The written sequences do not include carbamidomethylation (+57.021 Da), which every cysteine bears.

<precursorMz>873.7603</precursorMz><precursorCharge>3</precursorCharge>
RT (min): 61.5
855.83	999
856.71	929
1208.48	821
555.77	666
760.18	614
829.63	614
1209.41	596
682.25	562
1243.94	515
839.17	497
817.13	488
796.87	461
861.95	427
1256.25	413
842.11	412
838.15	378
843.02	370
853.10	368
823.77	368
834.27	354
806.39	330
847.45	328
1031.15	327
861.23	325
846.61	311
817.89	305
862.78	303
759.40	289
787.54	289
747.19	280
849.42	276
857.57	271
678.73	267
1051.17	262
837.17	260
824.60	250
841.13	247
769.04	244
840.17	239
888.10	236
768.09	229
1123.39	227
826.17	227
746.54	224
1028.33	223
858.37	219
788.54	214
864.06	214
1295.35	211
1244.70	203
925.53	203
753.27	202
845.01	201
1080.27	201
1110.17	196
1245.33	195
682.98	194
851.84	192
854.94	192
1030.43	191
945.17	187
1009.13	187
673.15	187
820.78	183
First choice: TPGHPENFETPGVEVTTGPLGQGIAN
Confidence: 0.90
Chemical formula: C114H175N31O40 | Monoisotopic mass: 2618.2613 Da | Mass error: -0.8 ppm | Cleavages seen: 8 of 25 | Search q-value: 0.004 | Observed mass: 2618.259 Da | Specificity: one end was not made by the enzyme | Stretches of unproven order: T1-T10, P11-V13, T16-L20, G21-Q22, G23-I24
Fragment matches:
555.77  b10²⁺
682.25  b13²⁺
747.19  b14²⁺
787.54  b15-H2O²⁺
796.87  b15²⁺
1031.15  b20²⁺
1123.39  b22²⁺
1208.48  b24²⁺
1243.94  b25²⁺

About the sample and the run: The protease used was trypsin. Peptides were fragmented with CID. Fragment masses are of low resolution, good to about 0.5 m/z.